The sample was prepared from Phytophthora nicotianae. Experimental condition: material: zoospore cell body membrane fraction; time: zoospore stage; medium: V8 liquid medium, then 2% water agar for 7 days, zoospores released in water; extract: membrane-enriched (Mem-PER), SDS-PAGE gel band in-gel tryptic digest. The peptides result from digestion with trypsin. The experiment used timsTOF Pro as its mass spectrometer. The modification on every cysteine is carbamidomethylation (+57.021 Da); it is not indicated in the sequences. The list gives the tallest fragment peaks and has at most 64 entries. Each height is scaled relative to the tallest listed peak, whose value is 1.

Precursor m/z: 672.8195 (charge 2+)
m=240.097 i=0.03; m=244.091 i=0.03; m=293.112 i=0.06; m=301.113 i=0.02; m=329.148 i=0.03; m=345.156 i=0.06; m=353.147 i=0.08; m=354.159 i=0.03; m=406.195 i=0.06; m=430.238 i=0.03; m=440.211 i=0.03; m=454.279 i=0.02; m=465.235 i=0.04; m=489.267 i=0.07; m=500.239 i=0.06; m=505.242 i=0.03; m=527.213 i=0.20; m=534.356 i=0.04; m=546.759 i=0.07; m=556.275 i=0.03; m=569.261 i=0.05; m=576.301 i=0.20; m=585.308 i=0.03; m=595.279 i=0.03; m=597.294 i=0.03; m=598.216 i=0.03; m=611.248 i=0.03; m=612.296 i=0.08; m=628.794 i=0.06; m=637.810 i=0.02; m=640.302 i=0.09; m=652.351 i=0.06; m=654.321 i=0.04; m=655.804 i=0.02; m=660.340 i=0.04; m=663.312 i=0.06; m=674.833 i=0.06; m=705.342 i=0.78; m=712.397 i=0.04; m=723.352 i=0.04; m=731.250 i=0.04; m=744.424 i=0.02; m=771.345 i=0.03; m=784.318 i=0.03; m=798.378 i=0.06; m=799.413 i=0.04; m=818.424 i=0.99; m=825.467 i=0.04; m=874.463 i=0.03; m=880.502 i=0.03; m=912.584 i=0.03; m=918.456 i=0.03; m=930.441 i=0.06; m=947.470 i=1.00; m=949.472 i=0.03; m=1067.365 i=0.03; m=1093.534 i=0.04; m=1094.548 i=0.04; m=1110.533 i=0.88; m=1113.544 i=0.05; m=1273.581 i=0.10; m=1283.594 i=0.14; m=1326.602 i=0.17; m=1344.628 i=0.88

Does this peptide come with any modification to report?
No, none.

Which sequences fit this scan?
AYYELESENVK [confident]

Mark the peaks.
- y4, 489.267
- y5 +S, 576.301
- y6 +E, 705.342
- y7 +L, 818.424
- y8 +E, 947.470
- y9 +Y, 1110.533
- y10 +Y, 1273.581
- b4, 527.213
- b5 +L, 640.302
- y8-NH3, 930.441
- y8-H2O(2+), 465.235
- y9-H2O(2+), 546.759
- y10-NH3(2+), 628.794
- precursor, 1344.628
- EN internal, 244.091
- YE internal, 293.112
- YEL internal, 406.195
- YYEL internal, 569.261

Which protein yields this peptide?
Elongation factor 3 (L916_11090, W2IUB7), residues 695 to 705; it is shared, with other genes numbering 4.

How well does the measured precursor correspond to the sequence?
Error in ppm: 0.0 (calculated m/z 672.8195).

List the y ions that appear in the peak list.
y4, y5, y6, y7, y8, y9 and y10.